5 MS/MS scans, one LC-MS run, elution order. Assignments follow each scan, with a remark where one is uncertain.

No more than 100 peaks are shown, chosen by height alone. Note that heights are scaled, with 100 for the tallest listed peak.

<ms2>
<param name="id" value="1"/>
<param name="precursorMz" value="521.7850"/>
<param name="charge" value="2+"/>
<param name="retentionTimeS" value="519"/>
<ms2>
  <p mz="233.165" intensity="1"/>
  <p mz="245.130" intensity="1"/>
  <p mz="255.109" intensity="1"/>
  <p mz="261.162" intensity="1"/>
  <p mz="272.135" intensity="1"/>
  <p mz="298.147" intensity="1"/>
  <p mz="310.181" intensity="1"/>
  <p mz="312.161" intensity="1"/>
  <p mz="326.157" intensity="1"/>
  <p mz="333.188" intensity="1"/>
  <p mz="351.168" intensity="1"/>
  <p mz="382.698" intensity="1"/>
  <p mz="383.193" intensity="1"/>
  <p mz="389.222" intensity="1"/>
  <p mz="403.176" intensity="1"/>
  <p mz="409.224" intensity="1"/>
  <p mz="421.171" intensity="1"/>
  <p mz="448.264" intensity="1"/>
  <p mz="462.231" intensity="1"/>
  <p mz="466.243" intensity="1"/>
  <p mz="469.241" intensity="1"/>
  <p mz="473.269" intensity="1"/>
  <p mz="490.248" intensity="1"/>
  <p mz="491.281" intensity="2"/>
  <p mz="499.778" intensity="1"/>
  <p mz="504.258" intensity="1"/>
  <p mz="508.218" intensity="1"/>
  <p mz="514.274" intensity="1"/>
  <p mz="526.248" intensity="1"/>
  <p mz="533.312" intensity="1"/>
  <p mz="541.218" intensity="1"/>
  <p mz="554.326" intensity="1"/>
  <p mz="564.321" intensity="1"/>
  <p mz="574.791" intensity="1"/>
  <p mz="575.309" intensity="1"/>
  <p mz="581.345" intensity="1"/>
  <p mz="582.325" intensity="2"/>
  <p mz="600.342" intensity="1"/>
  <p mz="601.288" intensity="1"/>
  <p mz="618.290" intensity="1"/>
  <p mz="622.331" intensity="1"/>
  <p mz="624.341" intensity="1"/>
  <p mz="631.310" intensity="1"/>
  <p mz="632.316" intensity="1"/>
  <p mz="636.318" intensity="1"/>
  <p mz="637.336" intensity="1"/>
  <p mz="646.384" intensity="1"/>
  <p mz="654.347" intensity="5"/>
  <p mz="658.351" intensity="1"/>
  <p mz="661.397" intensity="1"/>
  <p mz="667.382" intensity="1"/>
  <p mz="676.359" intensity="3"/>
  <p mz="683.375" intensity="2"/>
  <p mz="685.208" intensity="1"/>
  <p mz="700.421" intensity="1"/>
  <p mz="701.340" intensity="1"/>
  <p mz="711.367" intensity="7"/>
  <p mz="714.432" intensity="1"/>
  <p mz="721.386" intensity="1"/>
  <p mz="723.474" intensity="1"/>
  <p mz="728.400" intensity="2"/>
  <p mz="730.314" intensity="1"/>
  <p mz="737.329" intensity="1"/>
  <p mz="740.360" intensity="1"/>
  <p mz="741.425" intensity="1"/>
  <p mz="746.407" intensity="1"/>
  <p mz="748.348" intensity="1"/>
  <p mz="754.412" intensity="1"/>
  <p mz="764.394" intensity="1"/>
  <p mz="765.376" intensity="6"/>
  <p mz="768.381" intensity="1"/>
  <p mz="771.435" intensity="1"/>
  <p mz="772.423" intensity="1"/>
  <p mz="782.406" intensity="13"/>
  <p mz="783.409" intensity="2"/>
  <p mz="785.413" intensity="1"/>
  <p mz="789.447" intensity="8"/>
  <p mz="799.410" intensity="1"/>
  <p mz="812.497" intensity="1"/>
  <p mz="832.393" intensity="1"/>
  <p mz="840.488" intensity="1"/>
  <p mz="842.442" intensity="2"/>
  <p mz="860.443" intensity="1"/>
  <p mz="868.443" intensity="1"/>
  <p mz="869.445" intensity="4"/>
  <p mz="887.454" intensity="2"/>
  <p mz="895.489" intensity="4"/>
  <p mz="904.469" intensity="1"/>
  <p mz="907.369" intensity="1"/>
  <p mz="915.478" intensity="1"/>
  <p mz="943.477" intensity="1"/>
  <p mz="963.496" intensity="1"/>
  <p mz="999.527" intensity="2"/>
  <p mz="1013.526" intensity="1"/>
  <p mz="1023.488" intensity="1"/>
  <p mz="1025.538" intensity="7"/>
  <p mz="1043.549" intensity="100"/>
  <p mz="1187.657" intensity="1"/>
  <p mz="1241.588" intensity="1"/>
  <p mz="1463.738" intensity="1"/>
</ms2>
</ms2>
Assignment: no confident match

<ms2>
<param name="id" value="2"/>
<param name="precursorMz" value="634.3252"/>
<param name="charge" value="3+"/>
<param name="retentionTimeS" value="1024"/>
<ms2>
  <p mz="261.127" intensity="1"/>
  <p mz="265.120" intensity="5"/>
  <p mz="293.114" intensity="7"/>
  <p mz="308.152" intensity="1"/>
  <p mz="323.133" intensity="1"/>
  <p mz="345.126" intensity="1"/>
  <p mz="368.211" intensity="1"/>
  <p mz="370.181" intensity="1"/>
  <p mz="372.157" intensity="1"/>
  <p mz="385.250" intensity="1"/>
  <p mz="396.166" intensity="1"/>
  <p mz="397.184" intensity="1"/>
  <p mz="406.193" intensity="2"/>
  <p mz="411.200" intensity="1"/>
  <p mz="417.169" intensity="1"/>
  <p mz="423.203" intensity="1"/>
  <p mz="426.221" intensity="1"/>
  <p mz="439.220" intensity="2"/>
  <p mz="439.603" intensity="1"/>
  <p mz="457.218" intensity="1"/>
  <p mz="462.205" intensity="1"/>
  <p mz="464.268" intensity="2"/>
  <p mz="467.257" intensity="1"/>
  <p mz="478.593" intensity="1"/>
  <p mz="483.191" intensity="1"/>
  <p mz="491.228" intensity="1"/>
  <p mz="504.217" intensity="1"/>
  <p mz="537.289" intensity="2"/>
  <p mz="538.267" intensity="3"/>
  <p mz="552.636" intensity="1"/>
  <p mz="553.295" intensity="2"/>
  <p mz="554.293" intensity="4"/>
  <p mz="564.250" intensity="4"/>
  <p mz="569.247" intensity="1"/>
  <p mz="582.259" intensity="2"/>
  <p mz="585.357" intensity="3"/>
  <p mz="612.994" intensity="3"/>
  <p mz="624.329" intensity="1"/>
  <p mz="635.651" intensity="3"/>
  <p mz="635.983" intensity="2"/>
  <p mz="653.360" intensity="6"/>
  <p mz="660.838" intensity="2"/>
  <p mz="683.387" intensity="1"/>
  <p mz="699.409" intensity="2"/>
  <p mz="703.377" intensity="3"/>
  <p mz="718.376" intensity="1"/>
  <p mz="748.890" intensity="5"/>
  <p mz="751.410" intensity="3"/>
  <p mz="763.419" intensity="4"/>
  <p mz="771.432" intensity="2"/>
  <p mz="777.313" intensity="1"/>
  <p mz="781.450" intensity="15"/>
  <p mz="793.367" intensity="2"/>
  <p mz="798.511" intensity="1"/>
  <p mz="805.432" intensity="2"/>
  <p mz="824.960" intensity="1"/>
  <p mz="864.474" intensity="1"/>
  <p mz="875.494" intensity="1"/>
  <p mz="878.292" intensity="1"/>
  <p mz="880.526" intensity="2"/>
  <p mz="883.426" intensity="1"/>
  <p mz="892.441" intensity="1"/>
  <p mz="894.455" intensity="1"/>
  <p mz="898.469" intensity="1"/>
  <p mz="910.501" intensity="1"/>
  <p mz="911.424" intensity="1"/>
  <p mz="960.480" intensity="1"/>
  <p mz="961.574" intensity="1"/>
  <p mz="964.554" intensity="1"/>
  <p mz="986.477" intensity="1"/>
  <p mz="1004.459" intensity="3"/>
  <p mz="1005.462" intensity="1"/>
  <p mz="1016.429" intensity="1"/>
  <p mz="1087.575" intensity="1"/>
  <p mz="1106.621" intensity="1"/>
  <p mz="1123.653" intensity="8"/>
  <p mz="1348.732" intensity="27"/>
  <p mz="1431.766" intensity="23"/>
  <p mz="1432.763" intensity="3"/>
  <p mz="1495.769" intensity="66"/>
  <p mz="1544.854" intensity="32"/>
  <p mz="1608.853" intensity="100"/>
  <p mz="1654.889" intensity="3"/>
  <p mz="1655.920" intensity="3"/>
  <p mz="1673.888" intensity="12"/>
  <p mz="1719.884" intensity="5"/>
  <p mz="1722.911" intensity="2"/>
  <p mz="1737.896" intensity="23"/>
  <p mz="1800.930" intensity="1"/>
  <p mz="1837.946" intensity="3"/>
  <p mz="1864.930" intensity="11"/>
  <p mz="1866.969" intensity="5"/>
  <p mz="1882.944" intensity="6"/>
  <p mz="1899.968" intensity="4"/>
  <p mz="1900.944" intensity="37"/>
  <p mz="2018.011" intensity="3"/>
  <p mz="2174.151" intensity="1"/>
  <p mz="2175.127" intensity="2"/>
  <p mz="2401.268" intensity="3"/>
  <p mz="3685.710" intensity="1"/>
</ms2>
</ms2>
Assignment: YEIM(+15.99)D(-18.01)GAPVRGESIPIR (prob. 85%); something else (prob. 15%)
Monoisotopic mass: 1899.9513 Da | Intensity explained: 70% | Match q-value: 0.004 | Order not fixed by the main ion series: D5-A7, P8-V9, G11-I14, P15-R17
Fragment matches:
- int(IM(+15.99)), 261.13
- a2, 265.12
- b2, 293.11
- int(D(-18.01)GAP), 323.13
- y3, 385.25
- b3, 406.19
- y8++, 464.27
- p-CH4SO+++, 612.99
- y7, 771.43
- y8-NH3, 910.50
- y10-NH3, 1106.62
- y10, 1123.65
- y13, 1348.73
- y14-CH4SO, 1431.77
- y14-CH4SO iso1, 1432.76
- y14, 1495.77
- y15-CH4SO, 1544.85
- y15, 1608.85
- y16-CH4SO, 1673.89
- y16-H2O, 1719.88
- y16, 1737.90
- p, 1900.94

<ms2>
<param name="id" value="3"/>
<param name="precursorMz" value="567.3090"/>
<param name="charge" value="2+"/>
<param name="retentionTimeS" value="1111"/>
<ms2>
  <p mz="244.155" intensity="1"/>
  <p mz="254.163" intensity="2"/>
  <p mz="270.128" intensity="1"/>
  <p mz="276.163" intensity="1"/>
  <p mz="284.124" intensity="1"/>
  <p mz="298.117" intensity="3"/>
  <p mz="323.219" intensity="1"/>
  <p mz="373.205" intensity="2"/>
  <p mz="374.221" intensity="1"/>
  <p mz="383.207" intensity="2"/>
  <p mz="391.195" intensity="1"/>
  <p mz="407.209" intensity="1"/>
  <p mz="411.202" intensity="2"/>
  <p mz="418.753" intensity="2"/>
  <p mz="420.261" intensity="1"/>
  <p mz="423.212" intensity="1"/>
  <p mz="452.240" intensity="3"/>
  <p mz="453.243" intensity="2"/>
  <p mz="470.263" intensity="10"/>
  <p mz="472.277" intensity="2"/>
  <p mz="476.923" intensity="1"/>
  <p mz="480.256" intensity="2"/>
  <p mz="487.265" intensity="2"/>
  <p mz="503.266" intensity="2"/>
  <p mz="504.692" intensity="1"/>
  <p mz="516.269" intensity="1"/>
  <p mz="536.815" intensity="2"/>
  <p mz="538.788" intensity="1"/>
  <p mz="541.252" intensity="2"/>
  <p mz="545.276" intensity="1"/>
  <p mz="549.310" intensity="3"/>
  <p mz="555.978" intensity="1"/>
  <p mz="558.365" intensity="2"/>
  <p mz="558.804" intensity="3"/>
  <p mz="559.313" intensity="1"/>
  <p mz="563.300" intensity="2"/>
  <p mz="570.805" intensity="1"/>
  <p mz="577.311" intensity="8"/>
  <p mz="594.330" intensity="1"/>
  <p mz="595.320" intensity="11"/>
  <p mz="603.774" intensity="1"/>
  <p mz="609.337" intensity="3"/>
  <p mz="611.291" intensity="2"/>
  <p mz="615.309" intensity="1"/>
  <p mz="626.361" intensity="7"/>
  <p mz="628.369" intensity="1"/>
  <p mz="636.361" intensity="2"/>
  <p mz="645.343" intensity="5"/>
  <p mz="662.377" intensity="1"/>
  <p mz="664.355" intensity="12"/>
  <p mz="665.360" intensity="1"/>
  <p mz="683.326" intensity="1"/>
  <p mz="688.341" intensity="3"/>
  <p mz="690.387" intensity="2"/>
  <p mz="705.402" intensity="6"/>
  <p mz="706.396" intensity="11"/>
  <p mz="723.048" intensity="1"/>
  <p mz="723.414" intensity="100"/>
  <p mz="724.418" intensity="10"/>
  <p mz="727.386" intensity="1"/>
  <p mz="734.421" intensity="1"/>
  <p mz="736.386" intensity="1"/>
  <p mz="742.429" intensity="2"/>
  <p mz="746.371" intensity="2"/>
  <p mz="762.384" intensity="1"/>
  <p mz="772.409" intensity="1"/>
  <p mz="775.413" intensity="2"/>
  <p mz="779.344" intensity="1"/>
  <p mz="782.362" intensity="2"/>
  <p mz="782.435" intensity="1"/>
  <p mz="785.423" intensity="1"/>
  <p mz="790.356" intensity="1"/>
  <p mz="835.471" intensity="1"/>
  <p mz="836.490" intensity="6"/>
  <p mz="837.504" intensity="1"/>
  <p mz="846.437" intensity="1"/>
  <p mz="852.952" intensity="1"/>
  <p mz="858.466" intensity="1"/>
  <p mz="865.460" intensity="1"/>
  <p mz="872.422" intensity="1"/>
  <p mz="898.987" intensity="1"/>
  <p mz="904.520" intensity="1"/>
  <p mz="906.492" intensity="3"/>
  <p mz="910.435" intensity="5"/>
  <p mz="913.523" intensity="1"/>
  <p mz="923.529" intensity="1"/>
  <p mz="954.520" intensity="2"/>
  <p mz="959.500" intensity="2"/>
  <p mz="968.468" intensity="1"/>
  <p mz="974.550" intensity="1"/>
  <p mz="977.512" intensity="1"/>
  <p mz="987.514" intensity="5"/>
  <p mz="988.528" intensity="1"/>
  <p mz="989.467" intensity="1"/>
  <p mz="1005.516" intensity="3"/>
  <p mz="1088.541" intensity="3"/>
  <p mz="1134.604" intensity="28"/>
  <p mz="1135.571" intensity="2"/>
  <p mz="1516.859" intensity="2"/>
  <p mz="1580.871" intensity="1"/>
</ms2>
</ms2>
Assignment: (-18.01)-EWIPRPPEK (prob. 70%); something else (prob. 30%)
Fragment matches:
- int(PR), 254.16
- a2, 270.13
- b2, 298.12
- y3, 373.21
- a3, 383.21
- b3, 411.20
- y7++, 418.75
- y4, 470.26
- int(RPPE), 480.26
- p-NH3++, 558.80
- int(PRPPE), 577.31
- y5-NH3, 609.34
- y5, 626.36
- a5, 636.36
- b5, 664.36
- b5 iso1, 665.36
- y6-H2O, 705.40
- y6-NH3, 706.40
- y6, 723.41
- y6 iso1, 724.42
- y7, 836.49
- b7, 858.47
- b8, 987.51

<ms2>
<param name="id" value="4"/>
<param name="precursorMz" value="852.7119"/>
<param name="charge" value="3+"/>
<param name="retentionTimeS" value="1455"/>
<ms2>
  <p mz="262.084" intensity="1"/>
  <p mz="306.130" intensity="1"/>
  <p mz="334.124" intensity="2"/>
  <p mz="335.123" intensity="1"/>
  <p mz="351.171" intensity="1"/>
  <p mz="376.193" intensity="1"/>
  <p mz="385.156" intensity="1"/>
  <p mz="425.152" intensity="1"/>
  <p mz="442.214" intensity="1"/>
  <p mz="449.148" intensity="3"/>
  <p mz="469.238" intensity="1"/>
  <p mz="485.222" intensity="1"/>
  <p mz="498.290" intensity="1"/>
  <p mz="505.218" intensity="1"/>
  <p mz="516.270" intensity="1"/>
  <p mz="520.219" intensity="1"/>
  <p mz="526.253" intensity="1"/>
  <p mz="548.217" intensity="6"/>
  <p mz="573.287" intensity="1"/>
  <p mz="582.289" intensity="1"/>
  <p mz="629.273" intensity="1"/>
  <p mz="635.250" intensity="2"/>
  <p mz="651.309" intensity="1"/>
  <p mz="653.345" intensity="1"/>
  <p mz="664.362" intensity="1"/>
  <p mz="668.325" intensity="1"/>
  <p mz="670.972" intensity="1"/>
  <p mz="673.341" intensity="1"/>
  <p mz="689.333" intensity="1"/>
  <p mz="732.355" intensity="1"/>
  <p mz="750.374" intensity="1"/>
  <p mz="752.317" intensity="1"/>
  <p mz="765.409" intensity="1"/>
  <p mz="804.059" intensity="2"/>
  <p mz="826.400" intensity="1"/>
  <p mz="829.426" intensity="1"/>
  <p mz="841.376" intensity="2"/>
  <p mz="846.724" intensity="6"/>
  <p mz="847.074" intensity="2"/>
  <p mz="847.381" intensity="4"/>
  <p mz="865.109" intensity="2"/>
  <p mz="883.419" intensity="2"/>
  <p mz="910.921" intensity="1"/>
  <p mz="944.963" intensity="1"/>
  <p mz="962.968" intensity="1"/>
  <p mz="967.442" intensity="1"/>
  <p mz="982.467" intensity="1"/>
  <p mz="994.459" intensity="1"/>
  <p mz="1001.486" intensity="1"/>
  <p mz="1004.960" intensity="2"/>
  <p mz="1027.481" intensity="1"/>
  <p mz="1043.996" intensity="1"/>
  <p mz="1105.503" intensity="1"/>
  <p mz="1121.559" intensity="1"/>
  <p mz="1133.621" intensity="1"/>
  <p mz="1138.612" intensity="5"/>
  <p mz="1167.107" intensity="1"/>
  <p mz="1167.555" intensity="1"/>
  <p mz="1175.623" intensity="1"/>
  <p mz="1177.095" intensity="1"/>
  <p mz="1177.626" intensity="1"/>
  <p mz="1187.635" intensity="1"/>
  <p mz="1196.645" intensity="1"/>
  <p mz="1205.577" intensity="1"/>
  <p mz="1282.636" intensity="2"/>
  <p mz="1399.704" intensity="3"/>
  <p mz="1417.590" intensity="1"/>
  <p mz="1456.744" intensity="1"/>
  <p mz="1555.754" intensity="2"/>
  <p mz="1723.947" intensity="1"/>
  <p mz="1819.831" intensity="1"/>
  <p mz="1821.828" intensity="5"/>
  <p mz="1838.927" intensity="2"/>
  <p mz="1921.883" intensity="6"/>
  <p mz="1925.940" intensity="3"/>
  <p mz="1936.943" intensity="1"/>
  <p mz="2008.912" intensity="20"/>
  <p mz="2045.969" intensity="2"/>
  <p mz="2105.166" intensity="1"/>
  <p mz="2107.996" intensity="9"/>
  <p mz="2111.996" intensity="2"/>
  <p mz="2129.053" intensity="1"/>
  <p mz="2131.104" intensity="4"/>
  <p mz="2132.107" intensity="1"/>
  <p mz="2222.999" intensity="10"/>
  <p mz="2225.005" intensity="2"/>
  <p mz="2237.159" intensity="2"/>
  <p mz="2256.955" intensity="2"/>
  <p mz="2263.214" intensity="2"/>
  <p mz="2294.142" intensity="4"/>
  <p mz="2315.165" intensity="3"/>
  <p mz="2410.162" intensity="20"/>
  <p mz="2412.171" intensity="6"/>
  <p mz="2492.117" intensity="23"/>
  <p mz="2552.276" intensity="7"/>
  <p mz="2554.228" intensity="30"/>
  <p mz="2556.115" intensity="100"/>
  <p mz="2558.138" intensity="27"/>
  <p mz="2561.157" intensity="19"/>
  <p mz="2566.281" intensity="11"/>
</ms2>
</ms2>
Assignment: M(+15.99)WDVSTGMC(+57.02)LM(+31.99)TLVGHDNWVR (prob. 20%); M(+15.99)WDVSTGM(+31.99)C(+57.02)LMTLVGHDNWVR (prob. 10%); MW(+15.99)DVSTGM(+31.99)C(+57.02)LMTLVGHDNWVR (prob. 5%); something else (prob. 65%)
The peaks do not settle the modification site.
Fragment matches for the leading candidate:
- a2, 306.13
- b2, 334.12
- y7++, 442.21
- b3, 449.15
- b4, 548.22
- b5, 635.25
- y5, 689.33
- y6, 826.40
- y7, 883.42
- y15++, 910.92
- y17++, 1004.96
- y16, 1921.88
- y17, 2008.91
- y18, 2108.00
- y19, 2223.00
- p, 2556.12

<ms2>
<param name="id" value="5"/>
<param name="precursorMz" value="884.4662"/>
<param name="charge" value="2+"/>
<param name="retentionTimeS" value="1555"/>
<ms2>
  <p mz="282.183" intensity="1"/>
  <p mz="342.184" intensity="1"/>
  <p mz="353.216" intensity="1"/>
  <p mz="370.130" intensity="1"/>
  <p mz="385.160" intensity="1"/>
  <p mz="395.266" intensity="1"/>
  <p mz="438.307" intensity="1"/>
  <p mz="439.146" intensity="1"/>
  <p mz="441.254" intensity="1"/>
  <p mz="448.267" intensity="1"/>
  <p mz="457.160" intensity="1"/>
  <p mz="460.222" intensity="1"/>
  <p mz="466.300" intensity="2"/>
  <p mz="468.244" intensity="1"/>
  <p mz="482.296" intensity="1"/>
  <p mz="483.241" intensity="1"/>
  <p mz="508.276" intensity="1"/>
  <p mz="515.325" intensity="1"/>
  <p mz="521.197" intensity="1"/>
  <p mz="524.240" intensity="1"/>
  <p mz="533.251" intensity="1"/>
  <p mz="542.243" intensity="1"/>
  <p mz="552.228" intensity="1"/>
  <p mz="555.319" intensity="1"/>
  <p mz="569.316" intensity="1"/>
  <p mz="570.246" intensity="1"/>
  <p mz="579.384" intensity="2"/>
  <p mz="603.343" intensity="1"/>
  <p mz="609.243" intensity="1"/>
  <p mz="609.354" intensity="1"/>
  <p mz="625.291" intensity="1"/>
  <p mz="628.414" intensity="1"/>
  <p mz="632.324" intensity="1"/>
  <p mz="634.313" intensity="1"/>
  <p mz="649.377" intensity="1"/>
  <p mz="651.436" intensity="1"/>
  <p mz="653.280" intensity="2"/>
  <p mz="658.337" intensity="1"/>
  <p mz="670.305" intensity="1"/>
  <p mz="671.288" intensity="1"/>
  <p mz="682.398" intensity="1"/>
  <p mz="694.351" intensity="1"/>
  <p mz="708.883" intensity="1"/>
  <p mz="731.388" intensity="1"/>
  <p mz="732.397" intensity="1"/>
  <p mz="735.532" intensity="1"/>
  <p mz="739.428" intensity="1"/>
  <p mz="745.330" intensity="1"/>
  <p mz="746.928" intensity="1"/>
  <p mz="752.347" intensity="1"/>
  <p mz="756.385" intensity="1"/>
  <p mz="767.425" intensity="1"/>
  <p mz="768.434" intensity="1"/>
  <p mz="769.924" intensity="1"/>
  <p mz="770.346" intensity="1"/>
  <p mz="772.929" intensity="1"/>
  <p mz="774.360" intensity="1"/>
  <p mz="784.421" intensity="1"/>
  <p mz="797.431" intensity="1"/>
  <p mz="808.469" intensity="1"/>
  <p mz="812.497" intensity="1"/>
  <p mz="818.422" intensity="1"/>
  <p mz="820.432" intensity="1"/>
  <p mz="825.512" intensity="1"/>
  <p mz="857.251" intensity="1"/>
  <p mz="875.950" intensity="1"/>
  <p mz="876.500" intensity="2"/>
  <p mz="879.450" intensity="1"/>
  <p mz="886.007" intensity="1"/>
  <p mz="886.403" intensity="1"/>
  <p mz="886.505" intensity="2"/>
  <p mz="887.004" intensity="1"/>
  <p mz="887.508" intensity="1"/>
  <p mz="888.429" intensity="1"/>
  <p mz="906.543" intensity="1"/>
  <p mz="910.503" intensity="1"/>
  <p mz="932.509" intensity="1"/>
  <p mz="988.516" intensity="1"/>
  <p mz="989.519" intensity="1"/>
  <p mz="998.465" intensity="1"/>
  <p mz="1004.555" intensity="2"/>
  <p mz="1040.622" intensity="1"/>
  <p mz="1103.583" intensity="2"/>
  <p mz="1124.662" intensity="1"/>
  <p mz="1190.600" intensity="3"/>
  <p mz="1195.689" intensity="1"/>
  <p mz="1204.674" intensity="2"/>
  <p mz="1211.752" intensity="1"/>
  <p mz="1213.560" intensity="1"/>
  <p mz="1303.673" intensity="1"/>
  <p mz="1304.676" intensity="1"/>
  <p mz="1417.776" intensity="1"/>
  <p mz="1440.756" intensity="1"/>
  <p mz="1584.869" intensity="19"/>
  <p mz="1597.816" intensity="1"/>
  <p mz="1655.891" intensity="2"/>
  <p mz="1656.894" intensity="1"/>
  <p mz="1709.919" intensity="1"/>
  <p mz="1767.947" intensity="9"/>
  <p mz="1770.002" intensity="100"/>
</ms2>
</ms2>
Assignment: GIGTDEATIIDIVTH(+57.02)R (prob. 30%); something else (prob. 70%)
Fragment matches:
- y4, 569.32
- y5, 682.40
- b8, 745.33
- y6, 797.43
- p-NH3++, 875.95
- y7, 910.50
- y9, 1124.66
- y10, 1195.69
- y14, 1597.82

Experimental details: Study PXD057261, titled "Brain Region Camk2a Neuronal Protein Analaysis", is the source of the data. The sample comes from Mus musculus. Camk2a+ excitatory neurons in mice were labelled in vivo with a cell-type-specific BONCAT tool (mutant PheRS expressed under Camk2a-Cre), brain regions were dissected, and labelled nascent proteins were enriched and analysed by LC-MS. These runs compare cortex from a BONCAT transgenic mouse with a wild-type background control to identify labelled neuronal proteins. Sample conditions: extract: BONCAT-labelled protein enrichment (DBCO beads). The enzyme used for digestion was trypsin. What were the spectra measured on? timsTOF Pro.